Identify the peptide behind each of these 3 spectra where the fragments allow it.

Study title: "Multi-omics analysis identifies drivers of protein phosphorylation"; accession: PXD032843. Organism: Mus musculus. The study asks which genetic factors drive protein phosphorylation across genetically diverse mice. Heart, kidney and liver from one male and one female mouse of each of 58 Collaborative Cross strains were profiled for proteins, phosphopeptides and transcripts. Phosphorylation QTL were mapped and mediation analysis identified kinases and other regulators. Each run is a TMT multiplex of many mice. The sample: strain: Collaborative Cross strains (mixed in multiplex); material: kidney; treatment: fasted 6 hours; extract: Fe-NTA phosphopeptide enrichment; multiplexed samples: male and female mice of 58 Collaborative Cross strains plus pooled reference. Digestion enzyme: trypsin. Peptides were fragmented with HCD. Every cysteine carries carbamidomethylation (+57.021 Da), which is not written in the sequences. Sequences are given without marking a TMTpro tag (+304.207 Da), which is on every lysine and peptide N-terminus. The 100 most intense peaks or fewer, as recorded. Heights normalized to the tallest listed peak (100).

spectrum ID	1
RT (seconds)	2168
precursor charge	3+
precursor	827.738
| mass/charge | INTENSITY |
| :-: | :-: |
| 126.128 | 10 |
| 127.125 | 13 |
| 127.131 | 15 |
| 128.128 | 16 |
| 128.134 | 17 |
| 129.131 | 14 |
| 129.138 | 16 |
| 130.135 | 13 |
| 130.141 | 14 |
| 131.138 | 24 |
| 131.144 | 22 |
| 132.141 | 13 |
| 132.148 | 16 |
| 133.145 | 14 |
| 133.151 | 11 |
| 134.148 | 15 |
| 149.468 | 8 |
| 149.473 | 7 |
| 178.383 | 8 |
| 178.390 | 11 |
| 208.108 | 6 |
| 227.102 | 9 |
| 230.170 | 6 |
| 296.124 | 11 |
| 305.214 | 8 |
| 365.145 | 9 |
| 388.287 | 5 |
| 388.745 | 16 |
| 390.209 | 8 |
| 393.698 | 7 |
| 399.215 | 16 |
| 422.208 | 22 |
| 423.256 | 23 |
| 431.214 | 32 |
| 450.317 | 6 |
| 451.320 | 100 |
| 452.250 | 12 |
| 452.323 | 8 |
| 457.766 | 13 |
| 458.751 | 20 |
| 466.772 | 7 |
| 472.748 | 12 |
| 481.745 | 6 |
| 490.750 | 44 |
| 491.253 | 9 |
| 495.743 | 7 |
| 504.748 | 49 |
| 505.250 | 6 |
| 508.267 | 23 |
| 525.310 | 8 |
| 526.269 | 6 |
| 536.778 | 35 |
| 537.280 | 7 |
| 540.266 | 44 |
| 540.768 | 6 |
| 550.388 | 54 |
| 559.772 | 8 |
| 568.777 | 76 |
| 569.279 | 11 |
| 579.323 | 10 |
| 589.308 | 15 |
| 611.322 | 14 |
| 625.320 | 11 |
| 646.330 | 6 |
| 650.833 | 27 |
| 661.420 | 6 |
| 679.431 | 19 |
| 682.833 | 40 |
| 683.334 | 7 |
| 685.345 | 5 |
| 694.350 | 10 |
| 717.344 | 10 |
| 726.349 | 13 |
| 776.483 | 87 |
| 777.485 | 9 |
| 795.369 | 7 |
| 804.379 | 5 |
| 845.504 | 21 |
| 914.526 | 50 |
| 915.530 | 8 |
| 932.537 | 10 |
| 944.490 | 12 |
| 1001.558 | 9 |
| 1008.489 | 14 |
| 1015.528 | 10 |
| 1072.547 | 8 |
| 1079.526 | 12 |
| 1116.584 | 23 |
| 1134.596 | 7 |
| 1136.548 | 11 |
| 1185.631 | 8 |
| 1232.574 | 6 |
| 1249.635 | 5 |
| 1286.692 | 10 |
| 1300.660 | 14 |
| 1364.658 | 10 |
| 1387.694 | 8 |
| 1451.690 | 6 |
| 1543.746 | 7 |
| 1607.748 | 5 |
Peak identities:
- 451.320: y1 +K
- 550.388: y2 +V
- 679.431: y3 +E
- 776.483: y4 +P
- 388.745: y4++
- 1232.574: y8
- 452.250: b1 +M[Oxidation]
- 589.308: b2 +H
- 646.330: b3 +G
- 431.214: b6++ +GTG
- 1008.489: b7 +F
- 504.748: b7++
- 1079.526: b8 +A
- 540.266: b8++
- 1136.548: b9 +G
- 568.777: b9++
- 1249.635: b10 +I
- 625.320: b10++
- 1364.658: b11 +D
- 682.833: b11++
- 1451.690: b12 +S
- 726.349: b12++
- 661.420: y3-H2O
- 845.504: y5-H3PO4
- 423.256: y5-H3PO4++
- 932.537: y6-H3PO4
- 466.772: y6-H3PO4++
- 1134.596: y8-H3PO4
- 525.310: b2-CH4SO
- 685.345: b4-H2O
- 393.698: b5-H2O++
- 422.208: b6-H2O++
- 944.490: b7-CH4SO
- 495.743: b7-H2O++
- 1015.528: b8-CH4SO
- 1072.547: b9-CH4SO
- 559.772: b9-H2O++
- 1185.631: b10-CH4SO
- 1300.660: b11-CH4SO
- 1387.694: b12-CH4SO
- 717.344: b12-H2O++
- 1607.748: b14-H3PO4
- 227.102: int(PE)
- 305.214: tag ion
- 126.128: tag reporter
- 127.125: tag reporter
- 127.131: tag reporter
- 128.128: tag reporter
- 128.134: tag reporter
- 129.131: tag reporter
- 129.138: tag reporter
- 130.135: tag reporter
- 130.141: tag reporter
- 131.138: tag reporter
- 131.144: tag reporter
- 132.141: tag reporter
- 132.148: tag reporter
- 133.145: tag reporter
- 133.151: tag reporter
- 134.148: tag reporter
- 452.323: y1 M+1
- 505.250: b7++ M+1
- 540.768: b8++ M+1
- 569.279: b9++ M+1
- 683.334: b11++ M+1
- 777.485: y4 M+1
Top candidate: M[Oxidation]HGGTGFAGIDSSS[Phospho]PEVK
How sure: confident, 98%
Other candidates: none
Intensity explained: 72%; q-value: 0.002; Residues whose order the peaks leave open: G4-G6, S13-S14

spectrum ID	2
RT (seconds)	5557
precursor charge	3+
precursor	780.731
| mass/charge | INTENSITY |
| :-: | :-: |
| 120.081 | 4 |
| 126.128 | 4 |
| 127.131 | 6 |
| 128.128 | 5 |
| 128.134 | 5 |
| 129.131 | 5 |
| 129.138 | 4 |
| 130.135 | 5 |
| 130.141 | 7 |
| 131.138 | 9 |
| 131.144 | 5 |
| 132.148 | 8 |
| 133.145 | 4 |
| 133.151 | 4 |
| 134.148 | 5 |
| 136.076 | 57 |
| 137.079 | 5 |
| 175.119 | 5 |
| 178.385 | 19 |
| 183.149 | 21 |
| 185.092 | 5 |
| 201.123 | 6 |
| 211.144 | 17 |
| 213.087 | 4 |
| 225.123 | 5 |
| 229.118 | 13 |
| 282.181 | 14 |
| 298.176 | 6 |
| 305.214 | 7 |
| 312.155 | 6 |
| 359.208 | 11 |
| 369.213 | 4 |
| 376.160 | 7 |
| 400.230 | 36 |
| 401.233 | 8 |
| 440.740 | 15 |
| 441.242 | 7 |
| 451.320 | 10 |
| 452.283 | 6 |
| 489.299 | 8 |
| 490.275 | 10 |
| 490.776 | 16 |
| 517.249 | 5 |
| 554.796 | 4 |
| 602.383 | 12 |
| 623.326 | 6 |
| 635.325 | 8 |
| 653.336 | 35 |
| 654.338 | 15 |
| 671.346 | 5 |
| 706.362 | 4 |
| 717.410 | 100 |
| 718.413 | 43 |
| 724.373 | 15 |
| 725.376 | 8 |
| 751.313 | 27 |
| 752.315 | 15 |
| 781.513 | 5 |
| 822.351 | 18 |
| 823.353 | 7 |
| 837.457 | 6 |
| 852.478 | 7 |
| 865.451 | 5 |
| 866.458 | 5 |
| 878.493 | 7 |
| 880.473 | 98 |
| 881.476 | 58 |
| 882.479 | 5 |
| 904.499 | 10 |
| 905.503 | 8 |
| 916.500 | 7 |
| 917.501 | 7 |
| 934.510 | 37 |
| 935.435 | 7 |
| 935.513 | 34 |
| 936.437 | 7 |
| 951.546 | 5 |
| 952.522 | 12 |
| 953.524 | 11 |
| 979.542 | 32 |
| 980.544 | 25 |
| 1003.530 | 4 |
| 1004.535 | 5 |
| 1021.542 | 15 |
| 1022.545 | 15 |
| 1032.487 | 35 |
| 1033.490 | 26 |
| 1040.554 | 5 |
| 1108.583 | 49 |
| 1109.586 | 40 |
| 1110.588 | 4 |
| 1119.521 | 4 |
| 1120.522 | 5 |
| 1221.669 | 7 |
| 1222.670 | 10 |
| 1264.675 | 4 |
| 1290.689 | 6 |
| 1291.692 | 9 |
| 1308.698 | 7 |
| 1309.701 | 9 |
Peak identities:
- 175.119: y1 +R
- 400.230: y3 +PQ
- 751.313: y6 +PSS[Phospho]
- 376.160: y6++
- 822.351: y7 +A
- 935.435: y8 +L
- 1032.487: y9 +P
- 1119.521: y10 +S
- 489.299: b2 +PS
- 602.383: b3 +L
- 717.410: b4 +D
- 880.473: b5 +Y
- 979.542: b6 +V
- 1108.583: b7 +E
- 1221.669: b8 +L
- 1308.698: b9 +S
- 653.336: y6-H3PO4
- 724.373: y7-H3PO4
- 837.457: y8-H3PO4
- 934.510: y9-H3PO4
- 1021.542: y10-H3PO4
- 1290.689: b9-H2O
- 852.478: a5
- 951.546: a6
- 183.149: int(PL-CO)
- 185.092: int(SP)
- 201.123: int(SL)
- 211.144: int(PL)
- 229.118: int(LD)
- 282.181: int(PLA)
- 298.176: int(LSP)
- 369.213: int(SPLA)
- 136.076: immonium Y
- 305.214: tag ion
- 126.128: tag reporter
- 127.131: tag reporter
- 128.128: tag reporter
- 128.134: tag reporter
- 129.131: tag reporter
- 129.138: tag reporter
- 130.135: tag reporter
- 130.141: tag reporter
- 131.138: tag reporter
- 131.144: tag reporter
- 132.148: tag reporter
- 133.145: tag reporter
- 133.151: tag reporter
- 134.148: tag reporter
- 137.079: immonium Y M+1
- 401.233: y3 M+1
- 654.338: y6-H3PO4 M+1
- 718.413: b4 M+1
- 725.376: y7-H3PO4 M+1
- 752.315: y6 M+1
- 823.353: y7 M+1
- 881.476: b5 M+1
- 882.479: b5 M+2
- 935.513: y9-H3PO4 M+1
- 936.437: y8 M+1
- 980.544: b6 M+1
- 1022.545: y10-H3PO4 M+1
- 1033.490: y9 M+1
- 1109.586: b7 M+1
- 1110.588: b7 M+2
- 1120.522: y10 M+1
- 1222.670: b8 M+1
- 1291.692: b9-H2O M+1
- 1309.701: b9 M+1
Top candidate: PSLDYVELSPLAPSS[Phospho]PQR
How sure: fairly confident, 95%
Other candidates: none
Intensity explained: 83%; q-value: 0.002; Residues whose order the peaks leave open: P1-S2, P13-S15, P16-Q17

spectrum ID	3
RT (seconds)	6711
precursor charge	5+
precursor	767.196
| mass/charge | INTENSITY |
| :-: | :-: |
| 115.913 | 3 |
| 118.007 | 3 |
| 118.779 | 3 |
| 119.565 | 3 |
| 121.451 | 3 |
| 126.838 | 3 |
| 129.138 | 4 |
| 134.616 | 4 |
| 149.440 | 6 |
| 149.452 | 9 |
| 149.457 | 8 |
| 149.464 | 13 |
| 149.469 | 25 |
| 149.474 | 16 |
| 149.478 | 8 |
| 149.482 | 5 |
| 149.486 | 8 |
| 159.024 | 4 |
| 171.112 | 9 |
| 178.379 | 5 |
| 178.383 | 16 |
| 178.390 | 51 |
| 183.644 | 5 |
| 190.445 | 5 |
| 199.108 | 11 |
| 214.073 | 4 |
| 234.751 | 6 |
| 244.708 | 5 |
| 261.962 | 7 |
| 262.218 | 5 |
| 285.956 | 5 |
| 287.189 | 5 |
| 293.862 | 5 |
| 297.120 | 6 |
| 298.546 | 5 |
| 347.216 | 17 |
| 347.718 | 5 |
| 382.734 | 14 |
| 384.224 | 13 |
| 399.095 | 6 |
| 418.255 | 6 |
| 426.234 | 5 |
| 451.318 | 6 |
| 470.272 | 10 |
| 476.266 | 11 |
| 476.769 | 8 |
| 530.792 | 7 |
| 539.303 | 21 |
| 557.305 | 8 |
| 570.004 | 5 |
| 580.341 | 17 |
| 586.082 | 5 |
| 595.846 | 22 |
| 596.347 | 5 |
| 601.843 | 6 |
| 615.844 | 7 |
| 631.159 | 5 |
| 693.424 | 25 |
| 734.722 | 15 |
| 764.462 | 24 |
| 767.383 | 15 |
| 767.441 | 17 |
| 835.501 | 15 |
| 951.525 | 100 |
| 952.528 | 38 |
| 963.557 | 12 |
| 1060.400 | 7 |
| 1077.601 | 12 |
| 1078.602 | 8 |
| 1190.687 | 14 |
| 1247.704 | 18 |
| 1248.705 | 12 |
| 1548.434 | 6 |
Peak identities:
- 470.272: y4
- 557.305: y5 +S
- 384.224: y7++ +PL
- 951.525: y9 +PS
- 476.266: y9++
- 580.341: b2 +QF
- 693.424: b3 +I
- 764.462: b4 +A
- 835.501: b5 +A
- 963.557: b6 +Q
- 1077.601: b7 +N
- 1190.687: b8 +L
- 1247.704: b9 +G
- 171.112: int(LG)
- 199.108: int(PT)
- 426.234: int(PASGL)
- 129.138: tag reporter
- 476.769: y9++ M+1
- 952.528: y9 M+1
- 1078.602: b7 M+1
- 1248.705: b9 M+1
Top candidate: QFIAAQNLGPASGLPTPTSS[Phospho]PSSSSLPSPLSPTPR
How sure: doubtful, 30%
Other candidates: QFIAAQNLGPASGLPT[Phospho]PTSSPSSSSLPSPLSPTPR, doubtful, 15%; QFIAAQNLGPASGLPTPTSSPSS[Phospho]SSLPSPLSPTPR, doubtful, 5%; QFIAAQNLGPASGLPTPTSSPSSS[Phospho]SLPSPLSPTPR, doubtful, 5%; other, tentative, 45%
These differ only in where the modification sits.